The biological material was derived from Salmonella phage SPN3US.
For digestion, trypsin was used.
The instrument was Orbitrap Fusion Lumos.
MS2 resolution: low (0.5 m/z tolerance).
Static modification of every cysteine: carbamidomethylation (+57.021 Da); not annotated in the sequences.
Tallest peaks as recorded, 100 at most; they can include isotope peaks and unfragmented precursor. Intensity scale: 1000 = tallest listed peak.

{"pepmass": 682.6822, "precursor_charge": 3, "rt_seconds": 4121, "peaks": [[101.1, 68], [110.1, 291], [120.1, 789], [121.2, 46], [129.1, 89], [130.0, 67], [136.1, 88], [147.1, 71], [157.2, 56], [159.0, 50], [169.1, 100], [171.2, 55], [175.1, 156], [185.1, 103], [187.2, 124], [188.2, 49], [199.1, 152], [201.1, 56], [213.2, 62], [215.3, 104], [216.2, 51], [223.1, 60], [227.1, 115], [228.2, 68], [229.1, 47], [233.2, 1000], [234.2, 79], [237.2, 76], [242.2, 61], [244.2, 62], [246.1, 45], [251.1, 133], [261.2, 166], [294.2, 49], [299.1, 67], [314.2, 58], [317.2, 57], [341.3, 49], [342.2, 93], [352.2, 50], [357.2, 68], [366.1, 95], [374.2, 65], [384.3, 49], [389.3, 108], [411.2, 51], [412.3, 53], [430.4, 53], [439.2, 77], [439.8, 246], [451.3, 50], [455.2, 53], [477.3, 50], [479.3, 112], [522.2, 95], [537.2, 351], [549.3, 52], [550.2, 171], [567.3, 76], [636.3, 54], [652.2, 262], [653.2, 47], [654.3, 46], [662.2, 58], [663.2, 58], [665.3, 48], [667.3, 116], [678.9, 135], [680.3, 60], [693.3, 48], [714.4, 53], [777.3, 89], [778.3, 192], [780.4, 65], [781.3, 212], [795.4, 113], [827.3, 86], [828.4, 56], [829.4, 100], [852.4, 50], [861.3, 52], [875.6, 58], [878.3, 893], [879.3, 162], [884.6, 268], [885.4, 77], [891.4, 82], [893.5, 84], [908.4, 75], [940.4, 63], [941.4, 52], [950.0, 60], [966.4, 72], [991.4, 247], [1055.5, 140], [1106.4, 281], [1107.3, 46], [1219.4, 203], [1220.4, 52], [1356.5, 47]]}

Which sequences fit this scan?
{"FIQSTLHLDIPEDYQAR": 0.99}

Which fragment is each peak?
110.1: Imm-H, 120.1: Imm-F, 136.1: Imm-Y, 175.1: y1, 233.2: a2, 246.1: y2, 261.2: b2, 374.2: y3, 439.8: y7++, 537.2: y4, 549.3: a5, 652.2: y5, 653.2: y5 isotope, 678.9: y11++, 777.3: y13-NH3++ or y13-H2O++, 781.3: y6, 827.3: b7, 828.4: b7 isotope, 829.4: y14++, 878.3: y7, 879.3: y7 isotope, 884.6: y15-H2O++, 893.5: y15++, 940.4: b8, 950.0: y16++, 991.4: y8, 1055.5: b9, 1106.4: y9, 1107.3: y9 isotope, 1219.4: y10, 1220.4: y10 isotope

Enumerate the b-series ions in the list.
b2, b7, b8 and b9.

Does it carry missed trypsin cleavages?
Count: 0.

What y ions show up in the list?
y1, y2, y3, y4, y5, y6, y7, y8, y9, y10, y11, y14, y15 and y16.